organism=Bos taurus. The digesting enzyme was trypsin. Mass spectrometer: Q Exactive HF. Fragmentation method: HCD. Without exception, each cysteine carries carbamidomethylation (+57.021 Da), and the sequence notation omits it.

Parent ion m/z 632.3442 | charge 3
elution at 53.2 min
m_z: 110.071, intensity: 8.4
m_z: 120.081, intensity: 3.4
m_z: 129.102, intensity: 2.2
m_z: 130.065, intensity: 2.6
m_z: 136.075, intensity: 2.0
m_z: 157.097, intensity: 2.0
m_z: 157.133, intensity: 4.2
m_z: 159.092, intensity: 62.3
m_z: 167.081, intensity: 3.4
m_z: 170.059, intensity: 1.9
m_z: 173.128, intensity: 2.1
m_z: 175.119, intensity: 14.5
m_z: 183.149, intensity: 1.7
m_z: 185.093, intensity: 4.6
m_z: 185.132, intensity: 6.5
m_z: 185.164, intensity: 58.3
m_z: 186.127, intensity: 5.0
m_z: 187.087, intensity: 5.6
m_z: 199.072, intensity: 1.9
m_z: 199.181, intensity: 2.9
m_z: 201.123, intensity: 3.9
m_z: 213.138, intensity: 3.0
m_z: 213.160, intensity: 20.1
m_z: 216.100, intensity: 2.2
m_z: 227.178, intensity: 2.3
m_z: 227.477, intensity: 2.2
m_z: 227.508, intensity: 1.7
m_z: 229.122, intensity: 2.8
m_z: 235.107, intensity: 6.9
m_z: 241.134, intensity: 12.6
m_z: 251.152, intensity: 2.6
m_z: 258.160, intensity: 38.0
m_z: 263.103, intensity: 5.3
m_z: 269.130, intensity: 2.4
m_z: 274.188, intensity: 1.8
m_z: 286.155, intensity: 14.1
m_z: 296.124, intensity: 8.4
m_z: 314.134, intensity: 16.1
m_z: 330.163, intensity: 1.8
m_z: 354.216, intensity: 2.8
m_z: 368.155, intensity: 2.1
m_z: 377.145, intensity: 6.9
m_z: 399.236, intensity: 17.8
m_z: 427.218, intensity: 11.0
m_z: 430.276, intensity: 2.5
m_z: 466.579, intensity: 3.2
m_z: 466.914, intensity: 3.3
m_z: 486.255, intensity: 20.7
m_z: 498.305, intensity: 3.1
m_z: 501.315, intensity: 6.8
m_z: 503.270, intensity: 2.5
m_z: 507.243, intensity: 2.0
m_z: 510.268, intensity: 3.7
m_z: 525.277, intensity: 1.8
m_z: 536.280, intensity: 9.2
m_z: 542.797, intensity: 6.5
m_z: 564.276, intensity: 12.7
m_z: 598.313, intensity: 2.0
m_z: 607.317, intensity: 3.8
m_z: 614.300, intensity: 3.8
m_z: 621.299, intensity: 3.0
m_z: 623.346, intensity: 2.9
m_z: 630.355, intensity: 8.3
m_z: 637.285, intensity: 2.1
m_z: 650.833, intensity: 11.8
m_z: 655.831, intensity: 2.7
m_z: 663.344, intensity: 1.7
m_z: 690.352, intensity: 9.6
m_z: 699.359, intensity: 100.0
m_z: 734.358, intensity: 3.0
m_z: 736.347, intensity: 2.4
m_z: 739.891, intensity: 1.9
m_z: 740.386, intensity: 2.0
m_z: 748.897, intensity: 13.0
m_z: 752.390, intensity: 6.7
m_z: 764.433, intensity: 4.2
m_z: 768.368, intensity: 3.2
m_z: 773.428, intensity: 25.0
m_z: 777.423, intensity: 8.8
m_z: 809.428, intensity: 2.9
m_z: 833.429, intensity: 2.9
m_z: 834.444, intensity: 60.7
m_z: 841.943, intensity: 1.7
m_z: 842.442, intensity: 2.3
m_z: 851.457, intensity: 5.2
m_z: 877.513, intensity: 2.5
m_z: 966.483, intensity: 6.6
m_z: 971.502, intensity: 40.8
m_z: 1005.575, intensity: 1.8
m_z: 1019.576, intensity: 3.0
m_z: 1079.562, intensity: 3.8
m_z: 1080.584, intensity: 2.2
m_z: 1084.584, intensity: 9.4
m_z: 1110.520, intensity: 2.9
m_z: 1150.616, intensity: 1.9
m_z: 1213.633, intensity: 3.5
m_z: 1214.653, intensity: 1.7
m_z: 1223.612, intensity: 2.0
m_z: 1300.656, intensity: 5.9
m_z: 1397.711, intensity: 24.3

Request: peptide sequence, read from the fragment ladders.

Converting the precursor at m/z 632.3442 (3+) to neutral mass gives 1894.011 Da.

Series: y; read from: C-terminus; start: water plus a proton (19.018):
y1 175.119: +156.101 = R
y? 430.276: +255.157 = possibly R + V
y? 501.315: +71.039 = A
y? 630.355: +129.040 = E
y? 777.423: +147.068 = F
y? 834.444: +57.021 = G
y? 971.502: +137.058 = H
y? 1084.584: +113.082 = L/I
y? 1213.633: +129.049 = E
y? 1300.656: +87.023 = S
y? 1397.711: +97.055 = P
Whole peptide (MH+) minus the last y ion: 497.31 = a gap of unknown composition

Start at 1.007 (a proton) and follow the b series from the N-terminus:
b2 213.160: +212.153 = possibly L/I + V
b3 399.236: +186.076 = W
b4 498.305: +99.069 = V

These steps get as far as <gap 212.153>WVPSELHGFEA<gap 255.157>R, leaving the gaps open. L is written for L/I.

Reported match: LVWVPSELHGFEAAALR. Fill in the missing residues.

212.153 Da is LV, whose residues add up to 212.152.
255.157 Da is AAL, whose residues add up to 255.158.
Total: 1894.010 Da calculated, 1894.011 Da from the precursor.

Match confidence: very high, 99%
Identified fragments: 110.071 immonium H; 120.081 immonium F; 157.097 internal PS-CO; 159.092 immonium W; 167.081 internal PS-H2O; 175.119 y1+; 185.093 internal PS; 185.164 a2+; 213.160 b2+; 258.160 internal VW-CO; 286.155 internal VW; 296.124 internal PSE-H2O; 314.134 internal PSE; 330.163 internal SEL; 399.236 b3+; 427.218 internal PSEL; 430.276 y4+; 486.255 y9++; 498.305 b4+; 501.315 y5+; 542.797 y10++; 564.276 internal PSELH; 598.313 y11-H2O++; 607.317 y11++; 621.299 internal PSELHG; 630.355 y6+; 650.833 y12++; 690.352 y13-H2O++; 699.359 y13++; 739.891 y14-H2O++; 740.386 y14-NH3++; 748.897 y14++; 777.423 y7+; 834.444 y8+; 971.502 y9+; 1084.584 y10+; 1213.633 y11+; 1300.656 y12+; 1397.711 y13+